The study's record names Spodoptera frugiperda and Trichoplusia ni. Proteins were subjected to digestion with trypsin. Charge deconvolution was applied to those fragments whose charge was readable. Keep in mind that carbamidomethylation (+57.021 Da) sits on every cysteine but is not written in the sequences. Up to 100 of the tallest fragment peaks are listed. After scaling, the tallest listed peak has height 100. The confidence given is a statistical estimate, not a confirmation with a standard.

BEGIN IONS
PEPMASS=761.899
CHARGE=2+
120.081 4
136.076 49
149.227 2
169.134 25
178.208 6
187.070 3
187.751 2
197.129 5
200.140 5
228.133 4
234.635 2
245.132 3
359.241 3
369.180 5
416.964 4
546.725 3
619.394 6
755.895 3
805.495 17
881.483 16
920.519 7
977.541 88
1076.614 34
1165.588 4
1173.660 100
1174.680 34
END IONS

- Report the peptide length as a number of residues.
  Residues: 14.

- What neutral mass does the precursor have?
  M = (m/z − 1.00728) × 2 = 1521.783 Da.

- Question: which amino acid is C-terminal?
  That is arginine (R).

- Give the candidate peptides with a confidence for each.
  DAYPVGDSVFLLAR
Match confidence: very high

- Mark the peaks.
  359.241 [y3 +LAR], 619.394 [y5 +FL], 805.495 [y7 +SV], 920.519 [y8 +D], 977.541 [y9 +G], 1076.614 [y10 +V], 1173.660 [y11 +P], 187.070 [b2 +DA], 169.134 [internal-PV-CO], 197.129 [internal-PV], 369.180 [internal-PVGD], 120.081 [imm F], 136.076 [imm Y]

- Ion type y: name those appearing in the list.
  y3, y5, y7, y8, y9, y10 and y11.

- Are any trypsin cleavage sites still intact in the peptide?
  None present.

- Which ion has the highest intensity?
  Ion y11 is the peak at m/z 1173.660: the last 11 residues (PVGDSVFLLAR), charge 1+.